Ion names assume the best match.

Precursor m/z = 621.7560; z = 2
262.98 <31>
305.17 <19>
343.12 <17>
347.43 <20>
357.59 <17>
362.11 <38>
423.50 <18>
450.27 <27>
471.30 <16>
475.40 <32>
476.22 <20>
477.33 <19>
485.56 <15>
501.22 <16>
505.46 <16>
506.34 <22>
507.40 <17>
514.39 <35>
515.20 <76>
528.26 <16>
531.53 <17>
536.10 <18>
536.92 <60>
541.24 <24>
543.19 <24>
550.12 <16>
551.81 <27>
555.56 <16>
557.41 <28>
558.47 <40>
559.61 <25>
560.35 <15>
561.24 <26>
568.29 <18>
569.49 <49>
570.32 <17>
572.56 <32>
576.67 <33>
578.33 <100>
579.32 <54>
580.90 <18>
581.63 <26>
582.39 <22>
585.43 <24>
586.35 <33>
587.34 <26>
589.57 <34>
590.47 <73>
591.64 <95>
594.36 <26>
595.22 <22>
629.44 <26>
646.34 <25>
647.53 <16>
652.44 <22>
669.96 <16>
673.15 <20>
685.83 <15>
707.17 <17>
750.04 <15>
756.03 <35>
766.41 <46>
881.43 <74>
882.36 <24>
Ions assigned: 450.27 y3, 652.44 y5, 766.41 y6, 881.43 y7, 262.98 b2, 362.11 b3, 882.36 y7 isotope
Candidate: M[Oxidation]DVDNDSFQR (confidence 0.99)
Modified residues: oxidation on M1; Mass error: -0.7 ppm; Cleavages seen: 5 of 9; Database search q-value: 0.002; Neutral mass: 1241.497 Da; Residues whose order the peaks leave open: M1-D2, D6-S7, F8-R10

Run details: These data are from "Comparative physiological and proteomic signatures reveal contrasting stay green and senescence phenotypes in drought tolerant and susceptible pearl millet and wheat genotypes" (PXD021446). Species listed for the study: Triticum aestivum and [Pennisetum] glaucum subsp. monodii. Conditions of this sample: extract: total protein, SDS-PAGE pre-fractionated, in-gel tryptic digest. Proteolysis was carried out with trypsin. The mass spectrometer used was LTQ Orbitrap Elite, with CID as the fragmentation method. Fragment m/z values are accurate only to about 0.5.